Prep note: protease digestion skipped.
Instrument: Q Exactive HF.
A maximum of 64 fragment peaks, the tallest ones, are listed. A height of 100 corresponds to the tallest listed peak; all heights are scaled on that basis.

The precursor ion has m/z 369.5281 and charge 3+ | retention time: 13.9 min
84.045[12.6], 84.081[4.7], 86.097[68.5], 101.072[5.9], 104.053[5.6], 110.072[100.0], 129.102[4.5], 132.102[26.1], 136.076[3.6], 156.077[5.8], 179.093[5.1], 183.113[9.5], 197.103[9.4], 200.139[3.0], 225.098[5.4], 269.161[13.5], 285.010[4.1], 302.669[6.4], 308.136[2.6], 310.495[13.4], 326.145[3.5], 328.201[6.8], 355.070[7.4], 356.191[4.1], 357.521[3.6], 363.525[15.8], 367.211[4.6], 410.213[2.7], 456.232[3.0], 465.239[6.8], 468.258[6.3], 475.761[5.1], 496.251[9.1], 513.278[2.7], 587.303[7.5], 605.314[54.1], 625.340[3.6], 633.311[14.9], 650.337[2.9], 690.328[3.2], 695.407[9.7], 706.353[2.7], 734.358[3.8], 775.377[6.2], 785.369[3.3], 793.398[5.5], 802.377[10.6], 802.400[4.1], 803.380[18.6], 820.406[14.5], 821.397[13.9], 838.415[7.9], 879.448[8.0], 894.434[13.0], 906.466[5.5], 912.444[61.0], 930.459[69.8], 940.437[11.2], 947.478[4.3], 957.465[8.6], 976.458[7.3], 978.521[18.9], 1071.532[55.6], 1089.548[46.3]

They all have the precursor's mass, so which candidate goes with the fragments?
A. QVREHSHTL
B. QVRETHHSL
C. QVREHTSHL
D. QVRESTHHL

C. b and y ions that find a matching peak: 5 for A, 5 for B, 8 for C and 6 for D.

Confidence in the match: almost certain
Annotated peaks: y1 +L = 132.102, y2 +H = 269.161, y3 +S = 356.191, y7 = 879.448, y8 +V = 978.521, b4 = 513.278, b5 +H = 650.337, b7 +TS = 838.415, b3-NH3 = 367.211, b4-NH3 = 496.251, b5-NH3 = 633.311, b6-NH3 = 734.358, b7-H2O = 820.406, b7-NH3 = 821.397, b8-H2O = 957.465, a1 = 101.072, a2 = 200.139, precursor-H2O^3 = 363.525, int. HTS-H2O = 308.136, int. HTS = 326.145, imm. E-H2O = 84.045, imm. L/I = 86.097, imm. H = 110.072